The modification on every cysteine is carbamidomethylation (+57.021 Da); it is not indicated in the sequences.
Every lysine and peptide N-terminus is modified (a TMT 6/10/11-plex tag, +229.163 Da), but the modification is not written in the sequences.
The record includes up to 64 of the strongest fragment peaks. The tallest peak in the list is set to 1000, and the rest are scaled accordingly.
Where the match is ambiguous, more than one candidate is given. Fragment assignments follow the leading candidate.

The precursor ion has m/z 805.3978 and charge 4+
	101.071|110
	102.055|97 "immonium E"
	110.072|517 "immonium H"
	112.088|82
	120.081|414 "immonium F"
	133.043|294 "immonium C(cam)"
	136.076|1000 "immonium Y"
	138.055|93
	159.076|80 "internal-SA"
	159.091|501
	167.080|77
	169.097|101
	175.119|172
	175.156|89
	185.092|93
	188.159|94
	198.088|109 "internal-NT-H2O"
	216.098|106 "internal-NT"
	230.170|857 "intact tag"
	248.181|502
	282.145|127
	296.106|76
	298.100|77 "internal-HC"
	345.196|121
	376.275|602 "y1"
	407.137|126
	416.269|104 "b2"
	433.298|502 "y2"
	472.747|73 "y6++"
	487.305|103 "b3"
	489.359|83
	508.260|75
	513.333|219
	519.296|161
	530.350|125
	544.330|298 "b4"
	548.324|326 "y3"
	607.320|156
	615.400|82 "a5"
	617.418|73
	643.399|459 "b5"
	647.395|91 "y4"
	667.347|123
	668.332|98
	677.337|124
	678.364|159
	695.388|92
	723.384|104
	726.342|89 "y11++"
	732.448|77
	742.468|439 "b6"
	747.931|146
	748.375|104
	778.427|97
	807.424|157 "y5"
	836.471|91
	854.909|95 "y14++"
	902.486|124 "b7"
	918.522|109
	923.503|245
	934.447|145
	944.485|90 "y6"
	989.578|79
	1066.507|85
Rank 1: SVAGVVCYTENTVSAASDSFHCVN(+0.98)GK, 99%
Explained intensity: 58%; Backbone bonds with an ion: 14 of 25; Protein: Complement factor I (CFI, A0A8I3Q318); Location: 224-249; Observed mass: 3217.562 Da

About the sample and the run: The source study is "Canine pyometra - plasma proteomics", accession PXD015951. The sample was taken from Canis lupus familiaris. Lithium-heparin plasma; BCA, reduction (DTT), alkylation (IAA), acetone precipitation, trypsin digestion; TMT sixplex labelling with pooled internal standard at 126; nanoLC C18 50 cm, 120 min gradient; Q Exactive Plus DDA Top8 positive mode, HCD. Experimental condition: material: blood plasma. Protease: trypsin. Source instrument: Q Exactive Plus.